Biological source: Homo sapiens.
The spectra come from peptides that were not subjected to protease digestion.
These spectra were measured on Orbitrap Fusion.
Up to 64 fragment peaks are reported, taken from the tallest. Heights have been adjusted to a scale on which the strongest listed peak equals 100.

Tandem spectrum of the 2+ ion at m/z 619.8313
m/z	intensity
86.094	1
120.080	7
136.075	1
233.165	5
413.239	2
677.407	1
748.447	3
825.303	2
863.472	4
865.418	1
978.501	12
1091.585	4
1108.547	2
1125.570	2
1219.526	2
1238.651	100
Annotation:
86.094 → L/I immonium
120.080 → F immonium
233.165 → a2
677.407 → y5
748.447 → y6
863.472 → y7
865.418 → b7
978.501 → y8
1091.585 → y9
1238.651 → precursor
Ranking:
1. FLDDAFRKNL [very strong, 99%]
Modified residues: none
Monoisotopic mass: 1237.6455 Da
Error: +2.0 ppm
Share of listed intensity explained: 93%
Cleavages seen: 6 of 9
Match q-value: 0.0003
Organism: Homo sapiens
Neutral mass: 1237.648 Da
Residues the ladder does not order: F6-R7, K8-L10